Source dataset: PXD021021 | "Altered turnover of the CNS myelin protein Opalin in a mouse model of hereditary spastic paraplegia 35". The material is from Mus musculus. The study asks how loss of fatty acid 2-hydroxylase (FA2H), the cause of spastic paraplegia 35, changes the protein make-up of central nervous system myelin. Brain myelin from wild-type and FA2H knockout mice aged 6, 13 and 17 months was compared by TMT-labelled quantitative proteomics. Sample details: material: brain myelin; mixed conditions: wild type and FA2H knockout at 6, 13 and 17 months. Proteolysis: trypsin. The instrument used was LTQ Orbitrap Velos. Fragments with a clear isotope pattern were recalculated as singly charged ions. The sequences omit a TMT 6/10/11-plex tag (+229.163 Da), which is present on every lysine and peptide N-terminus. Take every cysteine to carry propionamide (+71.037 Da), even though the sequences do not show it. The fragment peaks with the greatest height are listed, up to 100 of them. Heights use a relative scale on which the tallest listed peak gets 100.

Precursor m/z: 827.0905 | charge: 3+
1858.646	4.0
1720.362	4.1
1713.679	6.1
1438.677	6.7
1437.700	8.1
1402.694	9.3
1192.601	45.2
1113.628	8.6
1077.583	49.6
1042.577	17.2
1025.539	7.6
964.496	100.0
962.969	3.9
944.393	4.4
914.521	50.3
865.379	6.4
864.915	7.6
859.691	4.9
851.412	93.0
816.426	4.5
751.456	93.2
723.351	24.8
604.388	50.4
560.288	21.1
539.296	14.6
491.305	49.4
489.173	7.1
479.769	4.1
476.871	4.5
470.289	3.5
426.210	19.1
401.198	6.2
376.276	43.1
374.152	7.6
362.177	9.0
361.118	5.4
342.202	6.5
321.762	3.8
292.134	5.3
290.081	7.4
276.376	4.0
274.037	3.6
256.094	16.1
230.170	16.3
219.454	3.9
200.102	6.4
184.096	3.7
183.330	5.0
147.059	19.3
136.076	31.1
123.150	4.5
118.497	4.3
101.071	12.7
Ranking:
- SNEYQLIDCAQYFLDK (confident, 99%)
Modifications: only the fixed ones | Elemental formula: C106[13C]8H173N23[15N]2O34S | Bonds covered: 13 of 15 | Neutral mass: 2478.250 Da | Order not shown by the fragments: S1-E3
Labelled peaks:
m/z 964.496: b6+
m/z 751.456: y4+
m/z 851.412: b5+
m/z 604.388: y3+
m/z 914.521: y5+
m/z 1077.583: b7+
m/z 491.305: y2+
m/z 1192.601: b8+
m/z 376.276: y1+
m/z 136.076: imm(Y)
m/z 723.351: b4+
m/z 560.288: b3+
m/z 1042.577: y6+
m/z 230.170: cleaved tag
m/z 101.071: imm(Q)
m/z 1402.694: y9+
m/z 1113.628: y7+
m/z 1437.700: b10+
m/z 374.152: internal CAQ
m/z 290.081: internal DC
m/z 342.202: internal LID
m/z 200.102: internal AQ
m/z 361.118: internal DCA